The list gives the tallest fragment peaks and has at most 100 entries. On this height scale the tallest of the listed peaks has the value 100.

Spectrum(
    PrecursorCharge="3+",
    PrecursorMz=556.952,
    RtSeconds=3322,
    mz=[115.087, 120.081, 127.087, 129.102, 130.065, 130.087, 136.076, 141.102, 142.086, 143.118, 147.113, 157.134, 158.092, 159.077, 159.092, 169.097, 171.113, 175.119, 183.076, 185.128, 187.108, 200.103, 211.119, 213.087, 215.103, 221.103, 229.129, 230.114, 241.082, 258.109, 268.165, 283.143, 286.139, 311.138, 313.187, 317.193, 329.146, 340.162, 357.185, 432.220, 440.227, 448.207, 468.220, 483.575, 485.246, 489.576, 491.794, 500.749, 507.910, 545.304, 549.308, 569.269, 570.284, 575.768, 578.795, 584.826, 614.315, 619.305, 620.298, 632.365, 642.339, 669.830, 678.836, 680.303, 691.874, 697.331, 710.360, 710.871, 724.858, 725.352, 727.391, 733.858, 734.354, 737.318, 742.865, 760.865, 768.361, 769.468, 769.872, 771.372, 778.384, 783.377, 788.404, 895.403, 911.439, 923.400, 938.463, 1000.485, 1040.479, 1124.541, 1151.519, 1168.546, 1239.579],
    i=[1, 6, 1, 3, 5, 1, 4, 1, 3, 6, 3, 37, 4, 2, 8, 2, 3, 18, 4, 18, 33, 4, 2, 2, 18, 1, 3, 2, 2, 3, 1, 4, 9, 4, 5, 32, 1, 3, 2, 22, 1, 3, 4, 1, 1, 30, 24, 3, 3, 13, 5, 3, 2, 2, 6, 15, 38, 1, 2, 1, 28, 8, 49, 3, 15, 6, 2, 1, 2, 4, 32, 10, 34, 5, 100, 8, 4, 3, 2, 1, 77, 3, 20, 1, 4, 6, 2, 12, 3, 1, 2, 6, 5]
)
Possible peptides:
#1 LAQEARPDGWLDAAR 99%
Molecular formula: C72H113N23O23; Monoisotopic mass: 1667.8380 Da; Protein match: Arginine biosynthesis bifunctional protein ArgJ (argJ, A0ABX6EEW3); Protein positions: 142-156; Order taken from the database: P7-D8
Ions assigned:
- 157.134: a2+
- 158.092: y1-NH3+
- 159.092: imm. W
- 175.119: y1+
- 185.128: b2+
- 200.103: AQ internal
- 213.087: PD internal
- 229.129: y2-NH3+
- 230.114: QE-CO internal
- 258.109: QE internal
- 313.187: b3+
- 317.193: y3+
- 329.146: AQE internal
- 432.220: y4+
- 440.227: ARPD internal
- 485.246: QEAR internal
- 500.749: y9++
- 545.304: y5+
- 569.269: PDGWL internal
- 570.284: y10-NH3++
- 578.795: y10++
- 614.315: y11++
- 669.830: y12-H2O++
- 678.836: y12++
- 733.858: y13-H2O++
- 734.354: y13-NH3++
- 742.865: y13++
- 769.872: y14-NH3++
- 771.372: y7-NH3+
- 778.384: y14++
- 788.404: y7+
- 938.463: b9+
- 1000.485: y9+
- 1124.541: b10+

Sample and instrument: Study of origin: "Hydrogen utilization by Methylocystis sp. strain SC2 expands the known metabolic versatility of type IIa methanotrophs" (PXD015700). Sample species: Methylocystis hydrogenophila. Experimental condition: strain: SC2; material: cells. Proteolysis: trypsin. Spectra were acquired on Q Exactive.